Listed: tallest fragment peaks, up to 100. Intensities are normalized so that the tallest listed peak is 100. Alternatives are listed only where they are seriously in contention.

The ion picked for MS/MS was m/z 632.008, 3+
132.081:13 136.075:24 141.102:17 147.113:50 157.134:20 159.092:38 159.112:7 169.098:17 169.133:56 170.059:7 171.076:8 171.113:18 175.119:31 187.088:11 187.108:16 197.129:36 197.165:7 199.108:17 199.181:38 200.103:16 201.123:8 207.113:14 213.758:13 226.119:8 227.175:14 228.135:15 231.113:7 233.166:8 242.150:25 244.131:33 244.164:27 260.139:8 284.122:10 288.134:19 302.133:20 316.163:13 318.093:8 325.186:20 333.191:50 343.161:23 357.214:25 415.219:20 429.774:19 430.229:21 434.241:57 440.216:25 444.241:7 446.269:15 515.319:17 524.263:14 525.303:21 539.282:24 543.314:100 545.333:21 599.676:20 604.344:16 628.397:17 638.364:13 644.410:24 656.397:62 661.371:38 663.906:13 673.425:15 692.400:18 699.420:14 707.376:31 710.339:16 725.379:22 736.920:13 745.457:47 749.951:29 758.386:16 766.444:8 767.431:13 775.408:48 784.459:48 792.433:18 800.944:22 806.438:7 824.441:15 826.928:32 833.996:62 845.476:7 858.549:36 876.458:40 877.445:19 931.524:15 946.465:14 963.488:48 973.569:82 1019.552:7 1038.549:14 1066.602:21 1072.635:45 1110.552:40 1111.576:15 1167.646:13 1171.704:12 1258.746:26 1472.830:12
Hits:
* KDSVLLQFSTNGGITWK [99%]
PTMs: none
Calculated monoisotopic mass: 1892.9996 Da
Explained intensity: 38%
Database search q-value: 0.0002
Measured neutral mass: 1893.002 Da
Stretches of unproven order: K1-D2, S3-V4, G13-I14
Interpreted peaks: 147.113: y1, 333.191: y2, 434.241: y3, 604.344: y5, 661.371: y6, 775.408: y7, 876.458: y8, 963.488: y9, 1110.552: y10, 244.131: b2, 430.229: b4, 543.314: b5, 656.397: b6, 784.459: b7, 931.524: b8, 316.163: y2-NH3, 758.386: y7-NH3, 946.465: y9-NH3, 226.119: b2-H2O, 525.303: b5-H2O, 766.444: b7-H2O, 767.431: b7-NH3, 515.319: a5, 228.135: int GGI, 284.122: int DSV-H2O, 302.133: int DSV, 415.219: int DSVL, 159.092: immonium W
Probably co-isolated: VPVQDVSVVDLTVRLEK, 3+, precursor 632.70. Ions: 197.129: b2, 539.282: b5, 644.410: y5, 725.379: b7, 745.457: y6, 973.569: y8, 1038.549: b10, 1072.635: y9, 1171.704: y10, 1472.830: y13

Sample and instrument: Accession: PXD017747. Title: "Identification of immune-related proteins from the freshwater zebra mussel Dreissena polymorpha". Origin (species): Dreissena polymorpha. Protein cleavage by trypsin. The experiment used Q Exactive HF as its mass spectrometer.